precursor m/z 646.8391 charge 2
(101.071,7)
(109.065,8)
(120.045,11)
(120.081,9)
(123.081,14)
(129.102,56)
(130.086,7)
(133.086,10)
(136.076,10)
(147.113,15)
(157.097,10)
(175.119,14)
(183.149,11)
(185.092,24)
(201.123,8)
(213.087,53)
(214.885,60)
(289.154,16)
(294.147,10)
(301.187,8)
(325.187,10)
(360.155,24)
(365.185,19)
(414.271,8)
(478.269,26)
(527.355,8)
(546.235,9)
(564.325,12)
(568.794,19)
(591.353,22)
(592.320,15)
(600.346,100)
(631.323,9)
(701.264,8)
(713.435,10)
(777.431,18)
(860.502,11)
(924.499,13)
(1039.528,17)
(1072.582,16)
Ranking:
* GVPDFWLIAM[Oxidation]K, 99%
Chemical formula: C62H93N13O15S
Theoretical neutral mass: 1291.6635 Da
Error: +0.1 ppm
Share of listed intensity explained: 46%
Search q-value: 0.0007
Measured neutral mass: 1291.664 Da
Stretches of unproven order: G1-V2
Peak identities:
(101.071,7) <unknown>
(109.065,8) <unknown>
(120.045,11) <unknown>
(120.081,9) <Imm-F>
(123.081,14) <unknown>
(129.102,56) <a2>
(130.086,7) <y1-NH3>
(133.086,10) <unknown>
(136.076,10) <unknown>
(147.113,15) <y1>
(157.097,10) <b2>
(175.119,14) <unknown>
(183.149,11) <unknown>
(185.092,24) <unknown>
(201.123,8) <unknown>
(213.087,53) <unknown>
(214.885,60) <unknown>
(289.154,16) <unknown>
(294.147,10) <y2>
(301.187,8) <y3-CH4SO>
(325.187,10) <unknown>
(360.155,24) <internal PDF>
(365.185,19) <y3>
(414.271,8) <y4-CH4SO>
(478.269,26) <y4>
(527.355,8) <y5-CH4SO>
(546.235,9) <internal PDFW>
(564.325,12) <unknown>
(568.794,19) <y9²⁺>
(591.353,22) <y5>
(592.320,15) <unknown>
(600.346,100) <unknown>
(631.323,9) <unknown>
(701.264,8) <unknown>
(713.435,10) <y6-CH4SO>
(777.431,18) <y6>
(860.502,11) <y7-CH4SO>
(924.499,13) <y7>
(1039.528,17) <y8>
(1072.582,16) <y9-CH4SO>

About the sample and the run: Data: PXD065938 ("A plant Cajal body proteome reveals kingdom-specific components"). Sample species: Nicotiana benthamiana. The protease used was trypsin. The software merged each recognised isotope cluster into one peak at charge 1.